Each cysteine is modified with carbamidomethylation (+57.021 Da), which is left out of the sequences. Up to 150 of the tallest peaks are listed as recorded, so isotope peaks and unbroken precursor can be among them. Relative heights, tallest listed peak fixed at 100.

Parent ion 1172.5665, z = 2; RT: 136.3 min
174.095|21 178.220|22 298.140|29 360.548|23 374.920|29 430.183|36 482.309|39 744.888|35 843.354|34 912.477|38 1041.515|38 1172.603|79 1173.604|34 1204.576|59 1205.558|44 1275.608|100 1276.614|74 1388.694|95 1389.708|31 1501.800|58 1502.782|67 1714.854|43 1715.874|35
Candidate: AMDPEAEVLLAYEMNGQPLPR
Confidence: 90%
PTMs: none | Theoretical neutral mass: 2343.1239 Da | Backbone bonds with an ion: 7 of 20 | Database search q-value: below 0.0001 | Species: Homo sapiens | Observed mass: 2343.118 Da | Residues whose order the peaks leave open: A1-V8, M14-Q17, P18-R21
Marked peaks:
482.309 y4
912.477 y8
1041.515 y9 +E
1204.576 y10 +Y
1275.608 y11 +A
1388.694 y12 +L
1501.800 y13 +L
843.354 b8
298.140 int(PEA)
1276.614 y11 M+1
1389.708 y12 M+1

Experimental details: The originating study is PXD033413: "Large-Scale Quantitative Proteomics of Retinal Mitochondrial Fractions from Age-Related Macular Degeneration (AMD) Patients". Organism(s): Homo sapiens. Protease for the digest: trypsin. Instrument = Orbitrap Fusion Lumos.